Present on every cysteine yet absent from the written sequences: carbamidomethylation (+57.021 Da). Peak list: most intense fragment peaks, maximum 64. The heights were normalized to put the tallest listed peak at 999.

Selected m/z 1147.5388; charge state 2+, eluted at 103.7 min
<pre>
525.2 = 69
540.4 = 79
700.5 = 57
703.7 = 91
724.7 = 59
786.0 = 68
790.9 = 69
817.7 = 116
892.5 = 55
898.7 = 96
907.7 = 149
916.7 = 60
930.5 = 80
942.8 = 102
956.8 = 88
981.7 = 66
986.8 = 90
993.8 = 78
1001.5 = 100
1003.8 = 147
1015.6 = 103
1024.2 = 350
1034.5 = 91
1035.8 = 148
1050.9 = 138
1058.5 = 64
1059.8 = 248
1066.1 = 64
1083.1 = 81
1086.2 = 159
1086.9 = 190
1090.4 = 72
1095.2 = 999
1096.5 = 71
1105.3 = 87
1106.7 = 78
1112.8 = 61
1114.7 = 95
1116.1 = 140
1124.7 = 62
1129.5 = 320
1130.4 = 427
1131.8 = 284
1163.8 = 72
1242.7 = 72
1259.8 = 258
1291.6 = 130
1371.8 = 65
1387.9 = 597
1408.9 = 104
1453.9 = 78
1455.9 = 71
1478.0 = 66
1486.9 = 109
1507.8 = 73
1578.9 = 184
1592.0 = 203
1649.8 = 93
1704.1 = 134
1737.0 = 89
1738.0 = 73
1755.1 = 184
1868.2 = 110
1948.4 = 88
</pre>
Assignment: QGQIIYNWQGAQSTQDEVAAS
Posterior probability: 0.99
Lower-ranked matches: none close
Chemical formula: C98H148N28O36
Calculated mass: 2293.0611 Da
Error: +0.8 ppm
Intensity explained: 36%
Backbone bonds with an ion: 10 of 20
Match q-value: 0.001
Observed mass: 2293.063 Da
Residues whose order the peaks leave open: Q1-I4, S13-Q15, D16-S21
Marked peaks: 540.4 b5, 703.7 b6, 817.7 b7, 907.7 y9, 986.8 b8-NH3, 1003.8 b8, 1035.8 y10, 1106.7 y11, 1114.7 b9-NH3, 1131.8 b9, 1163.8 y12, 1242.7 b11-NH3, 1259.8 b11, 1291.6 y13, 1387.9 b12, 1478.0 y14, 1592.0 y15, 1704.1 b15, 1737.0 y16-H2O, 1755.1 y16, 1868.2 y17

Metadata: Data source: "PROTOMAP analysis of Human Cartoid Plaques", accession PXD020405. organism=Homo sapiens. Experimental condition: material: carotid atherosclerotic plaque tissue; clinical group: carotid atherosclerosis; method: SDS-PAGE in-gel tryptic digest, label-free LC-MS/MS; fraction: gel band 6. Cleavage enzyme: trypsin. Fragmentation was carried out by CID. Expect fragment mass errors of up to 0.5 m/z.